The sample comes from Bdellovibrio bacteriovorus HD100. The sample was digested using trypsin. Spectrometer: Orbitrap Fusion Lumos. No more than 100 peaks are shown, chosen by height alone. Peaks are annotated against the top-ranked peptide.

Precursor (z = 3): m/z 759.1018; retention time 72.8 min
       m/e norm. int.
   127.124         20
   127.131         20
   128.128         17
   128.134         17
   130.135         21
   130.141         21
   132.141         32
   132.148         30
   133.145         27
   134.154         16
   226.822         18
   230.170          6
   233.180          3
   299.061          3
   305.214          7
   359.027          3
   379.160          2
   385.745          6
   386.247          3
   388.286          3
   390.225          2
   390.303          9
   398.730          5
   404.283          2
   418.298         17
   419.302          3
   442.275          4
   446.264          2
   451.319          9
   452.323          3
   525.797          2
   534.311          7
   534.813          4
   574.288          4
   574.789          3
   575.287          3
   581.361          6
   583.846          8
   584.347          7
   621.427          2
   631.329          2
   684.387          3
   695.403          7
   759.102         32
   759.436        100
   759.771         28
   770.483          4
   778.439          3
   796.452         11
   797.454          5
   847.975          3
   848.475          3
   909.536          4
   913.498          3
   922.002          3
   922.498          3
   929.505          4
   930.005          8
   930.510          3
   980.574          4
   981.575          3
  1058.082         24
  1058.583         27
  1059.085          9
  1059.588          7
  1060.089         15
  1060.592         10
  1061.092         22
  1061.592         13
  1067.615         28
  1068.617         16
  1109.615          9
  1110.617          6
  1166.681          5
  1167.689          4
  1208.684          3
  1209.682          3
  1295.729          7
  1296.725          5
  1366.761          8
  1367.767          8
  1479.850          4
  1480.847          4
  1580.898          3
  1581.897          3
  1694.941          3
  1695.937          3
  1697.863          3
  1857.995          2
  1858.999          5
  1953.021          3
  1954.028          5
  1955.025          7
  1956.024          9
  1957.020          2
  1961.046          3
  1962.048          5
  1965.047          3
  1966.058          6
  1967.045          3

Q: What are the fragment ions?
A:
y1+ +K[+304.2071]: 451.319
y3+ +YR: 770.483
y3++: 385.745
y6+ +PAE: 1067.615
y6++: 534.311
y7+ +V: 1166.681
y7++: 583.846
y8+ +E: 1295.729
y9+ +A: 1366.761
y10+ +L: 1479.850
y11+ +T: 1580.898
y12+ +N: 1694.941
y12++: 847.975
y13+ +Y: 1857.995
y13++: 929.505
b1+ +[+304.2071]-I: 418.298
b2+ +Y: 581.361
b3+ +N: 695.403
b4+ +T: 796.452
b5+ +L: 909.536
b6+ +A: 980.574
b7+ +E: 1109.615
b8+ +V: 1208.684
y6-NH3++: 525.797
b4-H2O+: 778.439
a1+: 390.303
p+++: 759.102
int YNT: 379.160
cleaved tag: 305.214
reporter: 127.124
reporter: 127.131
reporter: 128.128
reporter: 128.134
reporter: 130.135
reporter: 130.141
reporter: 132.141
reporter: 132.148
reporter: 133.145
reporter: 134.154
y3++ isotope: 386.247
b1+ isotope: 419.302
y1+ isotope: 452.323
y6++ isotope: 534.813
y7++ isotope: 584.347
b4+ isotope: 797.454
y12++ isotope: 848.475
y13++ isotope: 930.005
y13++ 2nd isotope: 930.510
b6+ isotope: 981.575
y6+ isotope: 1068.617
b7+ isotope: 1110.617
y7+ isotope: 1167.689
b8+ isotope: 1209.682
y8+ isotope: 1296.725
y9+ isotope: 1367.767
y10+ isotope: 1480.847
y11+ isotope: 1581.897
y12+ isotope: 1695.937
y13+ isotope: 1858.999

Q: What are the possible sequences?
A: [+304.2071]-IYNTLAEVPAEYRK[+304.2071], 0.99

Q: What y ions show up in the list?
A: y1, y3, y6, y7, y8, y9, y10, y11, y12 and y13.